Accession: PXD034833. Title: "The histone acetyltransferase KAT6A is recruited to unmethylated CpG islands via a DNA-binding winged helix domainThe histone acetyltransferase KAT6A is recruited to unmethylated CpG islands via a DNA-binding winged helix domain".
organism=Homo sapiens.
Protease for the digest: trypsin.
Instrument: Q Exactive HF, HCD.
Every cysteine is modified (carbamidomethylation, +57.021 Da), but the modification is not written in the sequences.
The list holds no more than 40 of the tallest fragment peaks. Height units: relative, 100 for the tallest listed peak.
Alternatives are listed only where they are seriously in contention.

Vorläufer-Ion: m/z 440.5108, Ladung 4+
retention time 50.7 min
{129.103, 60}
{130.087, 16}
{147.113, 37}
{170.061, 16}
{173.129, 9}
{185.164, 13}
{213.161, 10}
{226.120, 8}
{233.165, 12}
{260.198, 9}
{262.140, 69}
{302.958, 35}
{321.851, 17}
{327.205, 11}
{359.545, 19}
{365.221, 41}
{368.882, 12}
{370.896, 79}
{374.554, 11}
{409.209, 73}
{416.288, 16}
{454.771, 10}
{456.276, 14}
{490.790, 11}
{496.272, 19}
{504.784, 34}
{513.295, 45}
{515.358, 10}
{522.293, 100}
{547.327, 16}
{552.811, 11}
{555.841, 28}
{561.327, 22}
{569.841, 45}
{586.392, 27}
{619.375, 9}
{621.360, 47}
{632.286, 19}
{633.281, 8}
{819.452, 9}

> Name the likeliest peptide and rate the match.
GKVRDKLNNLVLFDK (confidence 99%)

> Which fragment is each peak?
147.113 [y1], 262.140 [y2], 409.209 [y3], 522.293 [y4], 621.360 [y5], 456.276 [b8(2+)], 513.295 [b9(2+)], 569.841 [b10(2+)], 619.375 [b11(2+)], 129.103 [y1-H2O], 130.087 [y1-NH3], 504.784 [b9-NH3(2+)], 561.327 [b10-NH3(2+)], 185.164 [LV-CO internal], 213.161 [LV internal], 327.205 [NLV internal]
Likely co-fragmented peptide: DMRQTVAVGVIK [z=3] - 260.198 [y2], 416.288 [y4], 515.358 [y5], 586.392 [y6], 632.286 [b5]